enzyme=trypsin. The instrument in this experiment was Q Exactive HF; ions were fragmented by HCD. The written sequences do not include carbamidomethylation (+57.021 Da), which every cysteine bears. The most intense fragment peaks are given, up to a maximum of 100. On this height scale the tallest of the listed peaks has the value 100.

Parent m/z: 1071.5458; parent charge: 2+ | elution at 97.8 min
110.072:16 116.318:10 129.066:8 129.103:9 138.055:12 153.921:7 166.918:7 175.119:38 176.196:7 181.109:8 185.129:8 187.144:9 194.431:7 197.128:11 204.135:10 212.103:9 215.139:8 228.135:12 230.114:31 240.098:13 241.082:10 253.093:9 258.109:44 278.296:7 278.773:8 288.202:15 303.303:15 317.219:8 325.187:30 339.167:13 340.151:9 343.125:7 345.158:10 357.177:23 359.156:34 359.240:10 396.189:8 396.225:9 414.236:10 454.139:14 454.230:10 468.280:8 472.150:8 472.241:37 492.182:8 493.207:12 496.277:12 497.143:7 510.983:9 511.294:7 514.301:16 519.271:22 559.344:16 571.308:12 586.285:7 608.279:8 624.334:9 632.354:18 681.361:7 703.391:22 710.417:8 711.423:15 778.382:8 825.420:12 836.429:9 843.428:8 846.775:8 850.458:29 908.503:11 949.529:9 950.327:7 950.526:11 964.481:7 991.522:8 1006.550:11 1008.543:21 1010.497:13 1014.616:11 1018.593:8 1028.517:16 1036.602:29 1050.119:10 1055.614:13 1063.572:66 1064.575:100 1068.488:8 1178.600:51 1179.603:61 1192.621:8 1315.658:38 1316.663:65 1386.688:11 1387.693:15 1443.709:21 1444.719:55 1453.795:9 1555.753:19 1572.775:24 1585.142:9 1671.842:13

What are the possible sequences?
ITQEVQGAHDGGVFALCALR (0.99)

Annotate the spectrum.
imm. H: 110.07
y1: 175.12
a2: 187.14
b2-H2O: 197.13
b2: 215.14
y2: 288.20
b3-H2O: 325.19
int(QEV-H2O): 339.17
int(ALC): 345.16
int(QEV): 357.18
int(TQE): 359.16
y3: 359.24
b4-H2O: 454.23
b4: 472.24
y4: 519.27
b5: 571.31
y5: 632.35
b6-H2O: 681.36
y6: 703.39
y7: 850.46
y8: 949.53
y8 iso1: 950.53
b9: 964.48
y9: 1006.55
y10: 1063.57
y11: 1178.60
y11 iso1: 1179.60
y12: 1315.66
y13: 1386.69
y13 iso1: 1387.69
y14: 1443.71

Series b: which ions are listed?
b2, b4, b5 and b9.